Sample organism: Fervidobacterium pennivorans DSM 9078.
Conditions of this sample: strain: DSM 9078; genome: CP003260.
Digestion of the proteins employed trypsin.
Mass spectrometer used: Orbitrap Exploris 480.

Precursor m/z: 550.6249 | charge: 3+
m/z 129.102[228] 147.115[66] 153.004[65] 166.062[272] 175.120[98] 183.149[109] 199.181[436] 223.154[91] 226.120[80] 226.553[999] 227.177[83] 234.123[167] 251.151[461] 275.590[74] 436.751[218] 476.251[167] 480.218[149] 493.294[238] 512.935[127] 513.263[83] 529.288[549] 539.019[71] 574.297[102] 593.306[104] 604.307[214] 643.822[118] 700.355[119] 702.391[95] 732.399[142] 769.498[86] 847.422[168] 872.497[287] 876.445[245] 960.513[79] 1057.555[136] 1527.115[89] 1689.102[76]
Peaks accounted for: 175.120 = y1 +R, 476.251 = y4 +ATE, 604.307 = y5 +Q, 732.399 = y6 +K, 847.422 = y7 +D, 960.513 = y8 +L, 1057.555 = y9 +P, 529.288 = y9++, 643.822 = y11++ +ND, 700.355 = y12++ +I, 512.935 = y13+++ +H, 251.151 = b2 +IH, 593.306 = b5 +IND, 223.154 = a2, 480.218 = internal-HIND
Call: IHINDPLDKQATER
ID confidence: 0.99
Mods: none
Theoretical neutral mass: 1648.8533 Da
Bonds covered: 10 of 13
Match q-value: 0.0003
Observed mass: 1648.853 Da
Order not fixed by the main ion series: N4-D5, A11-E13